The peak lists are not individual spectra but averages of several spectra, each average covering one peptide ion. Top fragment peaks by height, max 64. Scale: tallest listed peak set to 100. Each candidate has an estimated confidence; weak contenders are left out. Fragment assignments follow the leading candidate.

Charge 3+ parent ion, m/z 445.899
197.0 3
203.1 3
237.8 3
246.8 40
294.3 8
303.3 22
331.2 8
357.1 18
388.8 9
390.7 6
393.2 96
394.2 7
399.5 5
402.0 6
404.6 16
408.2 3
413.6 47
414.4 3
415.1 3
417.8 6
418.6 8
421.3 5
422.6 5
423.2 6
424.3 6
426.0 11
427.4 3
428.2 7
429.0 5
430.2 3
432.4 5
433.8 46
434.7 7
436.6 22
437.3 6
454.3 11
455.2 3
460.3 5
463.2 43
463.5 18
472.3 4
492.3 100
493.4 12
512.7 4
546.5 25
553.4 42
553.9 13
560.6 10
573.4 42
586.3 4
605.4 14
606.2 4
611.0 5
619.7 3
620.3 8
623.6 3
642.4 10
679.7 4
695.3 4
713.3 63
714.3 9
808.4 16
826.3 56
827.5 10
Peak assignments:
ion	m/z
y2+	294.3
y3+	393.2
y4+	492.3
y4++	246.8
y5+	605.4
y5++	303.3
y8++	460.3
y10++	553.4
b9++	472.3
b7-H2O++	357.1
b9-H2O++	463.2
a2+	203.1
y3+ M+1	394.2
y4+ M+1	493.4
Potential peptides:
1. ETGEKDALVVM(+15.99)K, 99%
Modified residues: oxidation on M11
Molecular formula: C56H98N14O21S
Theoretical neutral mass: 1334.6752 Da
Matched intensity: 41%
Backbone bonds with an ion: 6 of 11
Species: Escherichia coli
Order not fixed by the main ion series: E1-T2, G3-E4, K5-A7, M11-K12

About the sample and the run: The sample was taken from Escherichia coli. The spectra were recorded with CID fragmentation. Fragment m/z values are accurate only to about 0.5.